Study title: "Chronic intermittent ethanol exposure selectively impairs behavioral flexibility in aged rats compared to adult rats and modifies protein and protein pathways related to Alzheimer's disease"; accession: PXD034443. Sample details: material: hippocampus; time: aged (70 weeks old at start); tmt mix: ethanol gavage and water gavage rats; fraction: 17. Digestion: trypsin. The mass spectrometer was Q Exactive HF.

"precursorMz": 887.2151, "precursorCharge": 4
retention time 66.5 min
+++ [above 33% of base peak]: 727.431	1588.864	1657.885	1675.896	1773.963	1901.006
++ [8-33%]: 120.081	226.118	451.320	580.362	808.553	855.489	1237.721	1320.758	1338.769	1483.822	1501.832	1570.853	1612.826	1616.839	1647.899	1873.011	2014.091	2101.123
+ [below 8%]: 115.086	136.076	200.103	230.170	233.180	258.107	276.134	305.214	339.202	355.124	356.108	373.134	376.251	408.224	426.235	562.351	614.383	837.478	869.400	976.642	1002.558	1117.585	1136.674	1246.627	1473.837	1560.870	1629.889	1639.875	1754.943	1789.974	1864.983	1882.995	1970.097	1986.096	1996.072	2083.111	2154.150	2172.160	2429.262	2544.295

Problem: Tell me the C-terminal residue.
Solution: Lysine [K].

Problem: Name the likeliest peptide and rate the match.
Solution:
* (+304.21)-AK(+304.21)PAC(+57.02)TTYSSPQLSAQEDFQFEK(+304.21), 99%

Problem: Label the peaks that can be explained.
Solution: 120.081: F immonium | 136.076: Y immonium | 200.103: int AQ | 226.118: int PQ | 258.107: int QE | 276.134: int FQ | 305.214: intact tag | 339.202: int PQL | 355.124: int QED-H2O | 373.134: int QED | 376.251: b(1) | 426.235: int SPQL | 451.320: y(1) | 562.351: y(2)-H2O | 580.362: y(2) | 727.431: y(3) | 808.553: b(2) | 837.478: y(4)-H2O | 855.489: y(4) | 976.642: b(4) | 1002.558: y(5) | 1117.585: y(6) | 1136.674: b(5) | 1237.721: b(6) | 1246.627: y(7) | 1320.758: b(7)-H2O | 1338.769: b(7) | 1473.837: a(8) | 1483.822: b(8)-H2O | 1501.832: b(8) | 1560.870: a(9) | 1570.853: b(9)-H2O | 1588.864: b(9) | 1647.899: a(10) | 1657.885: b(10)-H2O | 1675.896: b(10) | 1754.943: b(11)-H2O | 1873.011: a(12) | 1882.995: b(12)-H2O | 1901.006: b(12) | 1986.096: a(13) | 1996.072: b(13)-H2O | 2014.091: b(13) | 2083.111: b(14)-H2O | 2101.123: b(14) | 2154.150: b(15)-H2O | 2172.160: b(15) | 2429.262: b(17) | 2544.295: b(18)